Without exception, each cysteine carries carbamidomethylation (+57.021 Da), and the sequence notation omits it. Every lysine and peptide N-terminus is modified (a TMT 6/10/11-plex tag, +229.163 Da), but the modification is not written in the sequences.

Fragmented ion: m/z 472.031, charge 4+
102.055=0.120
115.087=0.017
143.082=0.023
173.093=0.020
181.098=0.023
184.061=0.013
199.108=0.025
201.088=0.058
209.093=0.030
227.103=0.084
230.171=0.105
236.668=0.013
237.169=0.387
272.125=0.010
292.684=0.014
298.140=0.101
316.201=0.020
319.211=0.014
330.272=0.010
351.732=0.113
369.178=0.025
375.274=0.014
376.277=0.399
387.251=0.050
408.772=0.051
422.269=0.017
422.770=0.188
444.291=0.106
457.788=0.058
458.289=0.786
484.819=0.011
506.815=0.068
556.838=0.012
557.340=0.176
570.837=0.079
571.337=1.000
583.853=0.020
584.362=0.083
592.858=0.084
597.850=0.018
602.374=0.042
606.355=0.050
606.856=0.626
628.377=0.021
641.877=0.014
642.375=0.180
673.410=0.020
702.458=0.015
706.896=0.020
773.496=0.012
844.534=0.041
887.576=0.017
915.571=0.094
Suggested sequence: KDAAAPEAAEPK
Certainty: confident
Could also be: none close
PTMs: only the fixed ones
Molecular formula: C75[13C]12H144N17[15N]3O25
Calculated mass: 1884.0925 Da
Intensity explained: 86%
Neutral mass: 1884.095 Da
Stretches of unproven order: K1-D2
Peak assignments:
- y1, 376.277
- y2 2+, 237.169
- y3, 602.374
- y4, 673.410
- b2, 702.458
- b2 2+, 351.732
- b3, 773.496
- b3 2+, 387.251
- b4, 844.534
- b4 2+, 422.770
- b5, 915.571
- b5 2+, 458.289
- b6 2+, 506.815
- b7 2+, 571.337
- b8 2+, 606.856
- b9 2+, 642.375
- b10 2+, 706.896
- y3-H2O, 584.362
- y3-H2O 2+, 292.684
- b8-H2O 2+, 597.850
- a5, 887.576
- int(AA-CO), 115.087
- int(AA), 143.082
- int(EA-CO), 173.093
- int(PE-CO), 199.108
- int(EA), 201.088
- int(PE-H2O), 209.093
- int(PE), 227.103
- int(EAA), 272.125
- int(APE), 298.140
- int(AAPE), 369.178
- immonium E, 102.055
- whole tag, 230.171

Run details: Taxonomy: Chlamydomonas reinhardtii. Digestion enzyme: trypsin. MS/MS on Orbitrap Fusion, fragmentation by HCD.